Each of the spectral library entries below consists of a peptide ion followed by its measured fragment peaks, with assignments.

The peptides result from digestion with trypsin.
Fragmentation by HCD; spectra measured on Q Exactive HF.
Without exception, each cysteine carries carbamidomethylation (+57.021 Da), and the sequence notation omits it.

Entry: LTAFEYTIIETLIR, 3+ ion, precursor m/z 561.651
(102.055,11) "immonium E"
(120.081,34) "immonium F"
(136.076,34) "immonium Y"
(142.122,12)
(152.107,7)
(169.133,6)
(173.092,6) "internal-TA"
(175.119,50) "y1"
(187.144,34) "a2"
(191.118,15) "internal-AF-28"
(197.128,20) "b2-18"
(199.180,13) "internal-II-28"
(215.139,39) "b2"
(219.112,16) "internal-AF"
(227.175,6) "internal-II"
(243.134,14) "internal-IE"
(247.107,7) "internal-YT-18"
(265.117,7) "internal-YT"
(268.165,13) "b3-18"
(271.176,12) "y2-17"
(277.118,18) "internal-FE"
(288.202,18) "y2"
(320.161,7) "internal-TAF"
(326.170,9) "internal-IET-18"
(344.180,9) "internal-IET"
(348.155,10) "internal-AFE"
(376.149,7)
(401.286,16) "y3"
(431.191,7)
(449.201,6) "internal-TAFE"
(502.334,67) "y4"
(613.365,16) "y5-18"
(631.377,100) "y5"
(645.324,7)
(707.338,6) "b6-18"
(726.453,6) "y6-18"
(744.460,84) "y6"
(808.385,12) "b7-18"
(857.544,19) "y7"
(958.592,10) "y8"
Probability correct: 0.99

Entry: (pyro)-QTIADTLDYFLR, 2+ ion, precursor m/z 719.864
(101.071,16) "immonium Q"
(102.055,32)
(110.071,19)
(120.081,100) "immonium F"
(129.102,53)
(136.075,69) "immonium Y"
(143.117,21)
(147.112,23)
(157.133,24) "internal-IA-28"
(175.118,97) "y1"
(185.128,17) "internal-IA"
(187.070,17) "internal-AD"
(197.128,17) "internal-TI-18"
(199.071,17) "internal-DT-18"
(200.139,33)
(201.123,17)
(215.138,19) "internal-TI"
(217.081,36) "internal-DT"
(233.164,15)
(254.149,22)
(270.108,17) "internal-ADT-18"
(271.176,18) "y2-17"
(280.164,30)
(282.143,17)
(288.118,20) "internal-ADT"
(288.201,32) "y2"
(298.175,24) "a3"
(300.153,23) "internal-IAD"
(308.159,95) "b3-18"
(326.170,69) "b3"
(397.207,32) "b4"
(435.268,35) "y3"
(598.334,73) "y4"
(613.283,16) "b6"
(713.358,75) "y5"
(826.443,54) "y6"
(927.491,83) "y7"
(1024.515,17)
(1042.515,75) "y8"
(1113.552,40) "y9"
Probability correct: 0.99

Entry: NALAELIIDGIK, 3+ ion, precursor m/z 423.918
(102.055,11) "immonium E"
(120.080,9)
(129.102,28) "y1-18"
(130.086,34) "y1-17"
(141.065,10)
(143.117,19)
(147.112,66) "y1"
(157.133,19) "internal-AL-28"
(158.092,28) "a2"
(185.128,21) "internal-AL"
(186.086,34) "b2"
(199.179,25)
(201.086,22) "internal-AE"
(229.117,12) "internal-ID"
(240.132,10)
(254.148,13)
(258.143,8)
(260.195,10) "y2"
(271.174,12) "a3"
(282.144,9) "b3-17"
(286.138,54) "internal-IDG"
(299.170,64) "b3"
(314.169,23) "internal-LAE"
(315.128,7)
(317.217,67) "y3"
(353.217,9)
(367.232,8)
(370.207,25) "b4"
(371.228,17)
(386.165,10)
(399.220,15) "internal-IIDG"
(432.243,64) "y4"
(454.224,9)
(465.198,8)
(482.223,14) "b5-17"
(499.249,28) "b5"
(527.318,8) "y5-18"
(545.326,100) "y5"
(612.334,10) "b6"
(658.409,25) "y6"
Probability correct: 0.99

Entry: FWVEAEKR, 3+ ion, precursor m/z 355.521
(102.055,4) "immonium E"
(103.054,7)
(120.081,100) "immonium F"
(129.102,6)
(130.065,7)
(132.080,8)
(136.075,2)
(147.091,4)
(147.112,2)
(158.059,6)
(159.091,24) "immonium W"
(170.059,8)
(175.086,20)
(175.118,15) "y1"
(186.127,4)
(187.086,5)
(201.123,9)
(213.138,3)
(229.113,3)
(229.133,2)
(240.133,2)
(241.132,9)
(252.151,3) "y4^2+"
(258.159,14) "internal-WV-28"
(269.127,2)
(286.153,2) "internal-WV"
(303.212,13) "y2"
(306.159,5) "a2"
(307.665,6) "y5-18^2+"
(316.670,2) "y5^2+"
(334.153,2) "b2"
(366.204,3) "y6^2+"
(432.255,3) "y3"
(436.734,2)
(503.292,14) "y4"
(614.324,3) "y5-18"
(632.333,22) "y5"
(644.335,2)
(731.402,8) "y6"
(743.401,2)
Probability correct: 0.98

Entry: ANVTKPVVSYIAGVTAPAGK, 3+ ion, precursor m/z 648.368
(101.071,8)
(110.071,8)
(120.080,22)
(129.102,21) "y1-18"
(130.086,15) "y1-17"
(136.075,100) "immonium Y"
(143.117,5)
(147.112,6) "y1"
(157.096,7) "internal-GV"
(157.133,10) "internal-IA-28"
(159.091,5)
(175.106,10)
(175.118,19)
(185.091,11)
(185.127,5) "internal-IA"
(186.086,16) "b2"
(197.128,5) "internal-PV"
(203.102,10)
(204.133,9) "y2"
(235.107,9)
(249.159,13) "internal-YI-28"
(263.101,6)
(277.154,9) "internal-YI"
(285.154,6) "b3"
(348.154,18)
(366.165,9)
(372.223,47) "y4"
(443.261,9) "y5"
(490.224,11)
(544.308,11) "y6"
(605.250,11)
(700.397,19) "y8"
(718.333,26)
(771.433,16) "y9"
(817.401,25)
(878.508,9) "b9-18"
(896.515,7) "b9"
(930.484,13)
(1059.579,10) "b10"
(1093.547,11)
Probability correct: 0.99